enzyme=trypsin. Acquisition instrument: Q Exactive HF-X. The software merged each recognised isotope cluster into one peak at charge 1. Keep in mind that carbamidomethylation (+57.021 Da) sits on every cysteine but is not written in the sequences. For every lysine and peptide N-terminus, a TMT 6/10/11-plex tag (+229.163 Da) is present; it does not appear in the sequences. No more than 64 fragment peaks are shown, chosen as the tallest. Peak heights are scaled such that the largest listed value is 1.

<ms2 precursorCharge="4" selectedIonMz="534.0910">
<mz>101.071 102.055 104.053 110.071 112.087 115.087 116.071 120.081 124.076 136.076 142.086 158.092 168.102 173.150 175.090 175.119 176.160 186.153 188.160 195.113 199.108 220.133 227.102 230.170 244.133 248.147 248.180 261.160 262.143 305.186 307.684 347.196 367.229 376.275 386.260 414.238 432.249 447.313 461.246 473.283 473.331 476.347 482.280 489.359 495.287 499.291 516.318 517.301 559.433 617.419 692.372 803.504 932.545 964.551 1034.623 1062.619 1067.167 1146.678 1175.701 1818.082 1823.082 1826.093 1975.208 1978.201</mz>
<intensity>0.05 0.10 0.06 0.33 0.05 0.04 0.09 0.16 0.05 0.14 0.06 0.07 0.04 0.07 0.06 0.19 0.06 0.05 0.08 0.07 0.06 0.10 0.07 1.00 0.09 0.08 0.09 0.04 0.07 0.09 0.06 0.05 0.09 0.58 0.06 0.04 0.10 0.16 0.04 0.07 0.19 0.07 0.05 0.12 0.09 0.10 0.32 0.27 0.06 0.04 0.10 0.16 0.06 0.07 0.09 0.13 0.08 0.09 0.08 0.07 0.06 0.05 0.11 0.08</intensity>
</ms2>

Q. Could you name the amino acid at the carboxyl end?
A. K = lysine.

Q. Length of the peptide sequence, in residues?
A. Peptide length = 10 residues.

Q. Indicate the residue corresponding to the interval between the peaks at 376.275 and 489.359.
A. The residue mass of leucine or isoleucine (L/I) is 113.084, which matches the gap of 113.084.

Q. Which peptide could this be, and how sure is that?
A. KTDELNKQLK - confident

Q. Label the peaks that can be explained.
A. [(101.071, "imm(Q)"), (102.055, "imm(E)"), (230.170, "intact tag"), (376.275, "y1"), (489.359, "y2"), (559.433, "a1"), (617.419, "y3"), (803.504, "b3"), (932.545, "b4"), (1067.167, "precursor^2")]

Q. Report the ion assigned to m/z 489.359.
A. Peak m/z 489.359 -> y2: the last 2 residues (LK), charge 1+.

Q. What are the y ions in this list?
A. y1, y2 and y3.